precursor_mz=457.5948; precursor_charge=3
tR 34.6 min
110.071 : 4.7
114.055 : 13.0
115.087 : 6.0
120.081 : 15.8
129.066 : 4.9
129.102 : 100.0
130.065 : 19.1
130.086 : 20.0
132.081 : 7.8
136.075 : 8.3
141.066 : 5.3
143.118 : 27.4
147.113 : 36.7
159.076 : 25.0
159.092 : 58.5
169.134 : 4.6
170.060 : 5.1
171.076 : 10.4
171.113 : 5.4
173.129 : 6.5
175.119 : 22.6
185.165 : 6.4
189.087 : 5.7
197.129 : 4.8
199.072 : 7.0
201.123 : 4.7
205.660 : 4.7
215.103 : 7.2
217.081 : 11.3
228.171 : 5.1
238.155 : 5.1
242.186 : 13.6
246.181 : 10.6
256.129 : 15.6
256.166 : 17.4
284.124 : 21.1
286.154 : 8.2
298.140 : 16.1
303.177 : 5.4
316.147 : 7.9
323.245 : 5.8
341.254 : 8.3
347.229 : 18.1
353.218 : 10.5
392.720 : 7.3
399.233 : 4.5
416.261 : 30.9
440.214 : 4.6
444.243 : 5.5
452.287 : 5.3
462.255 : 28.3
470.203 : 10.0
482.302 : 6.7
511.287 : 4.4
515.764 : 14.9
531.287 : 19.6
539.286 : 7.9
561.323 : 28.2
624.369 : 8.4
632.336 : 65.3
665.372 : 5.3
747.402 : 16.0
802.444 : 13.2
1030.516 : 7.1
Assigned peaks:
147.113 → y1 +K
246.181 → y2 +V
347.229 → y3 +T
462.255 → y4 +D
561.323 → y5 +V
747.402 → y6 +W
1030.516 → y8 +PE[Carbamidomethyl]
515.764 → y8 2+
242.186 → b2 +LK
341.254 → b3 +V
624.369 → b5 +PE[Carbamidomethyl]
129.102 → y1-H2O
130.086 → y1-NH3
228.171 → y2-H2O
444.243 → y4-H2O
323.245 → b3-H2O
298.140 → int VDT-H2O
316.147 → int VDT
470.203 → int PE[Carbamidomethyl]W
511.287 → int KVPE[Carbamidomethyl]
159.092 → immonium W
Best hit: LKVPE[Carbamidomethyl]WVDTVK
ID confidence: favoured
Alternative assignments: -
Precursor neutral mass: 1369.763 Da

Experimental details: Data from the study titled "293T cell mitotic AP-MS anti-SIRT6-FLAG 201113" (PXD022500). Derived from Homo sapiens. Experimental condition: strain: HEK293T; material: cells; treatment: paclitaxel (mitotic arrest); time: mitosis; medium: DMEM with 10% fetal bovine serum; extract: anti-FLAG immunoprecipitation, in-gel digest. Proteolysis: trypsin. Instrument = Q Exactive HF; fragmentation = HCD.